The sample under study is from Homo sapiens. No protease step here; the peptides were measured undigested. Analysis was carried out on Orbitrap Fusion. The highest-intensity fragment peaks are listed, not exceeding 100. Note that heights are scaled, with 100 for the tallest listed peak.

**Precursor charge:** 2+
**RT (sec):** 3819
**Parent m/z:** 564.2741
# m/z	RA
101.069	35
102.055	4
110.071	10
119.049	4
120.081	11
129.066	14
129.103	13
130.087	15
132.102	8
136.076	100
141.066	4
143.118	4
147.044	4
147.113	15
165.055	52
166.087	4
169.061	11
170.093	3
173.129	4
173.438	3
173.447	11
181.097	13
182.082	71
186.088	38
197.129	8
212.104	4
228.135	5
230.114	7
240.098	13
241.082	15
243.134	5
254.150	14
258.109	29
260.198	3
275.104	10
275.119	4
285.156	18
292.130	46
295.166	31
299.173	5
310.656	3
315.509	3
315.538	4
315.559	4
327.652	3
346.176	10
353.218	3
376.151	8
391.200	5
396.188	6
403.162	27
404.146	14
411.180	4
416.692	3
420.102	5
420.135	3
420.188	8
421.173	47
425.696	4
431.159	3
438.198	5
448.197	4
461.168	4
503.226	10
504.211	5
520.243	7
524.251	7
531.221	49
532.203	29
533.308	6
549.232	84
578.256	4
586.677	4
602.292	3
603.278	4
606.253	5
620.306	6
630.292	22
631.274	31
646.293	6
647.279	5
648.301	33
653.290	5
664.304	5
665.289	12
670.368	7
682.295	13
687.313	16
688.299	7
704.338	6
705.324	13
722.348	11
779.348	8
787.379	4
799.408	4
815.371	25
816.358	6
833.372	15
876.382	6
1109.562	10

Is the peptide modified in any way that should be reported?
No, nothing to report.

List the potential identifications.
QEYQVGQLY
Estimated confidence: very strong

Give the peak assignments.
a1+ 101.069 | imm. E 102.055 | imm. Y 136.076 | y1+ 182.082 | int GQ 186.088 | int QV 228.135 | a2+ 230.114 | b2-H2O+ 240.098 | b2-NH3+ 241.082 | b2+ 258.109 | int QVG 285.156 | int YQ 292.130 | y2+ 295.166 | int GQL 299.173 | int YQV 391.200 | b3-H2O+ 403.162 | b3-NH3+ 404.146 | b3+ 421.173 | int EYQV 520.243 | b4-H2O+ 531.221 | b4-NH3+ 532.203 | b4+ 549.232 | a5+ 620.306 | b5-H2O+ 630.292 | b5-NH3+ 631.274 | b5+ 648.301 | b6-H2O+ 687.313 | b6-NH3+ 688.299 | b6+ 705.324 | b7-H2O+ 815.371 | b7-NH3+ 816.358

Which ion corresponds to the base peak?
Ion imm. Y is the peak at m/z 136.076: the immonium ion of tyrosine.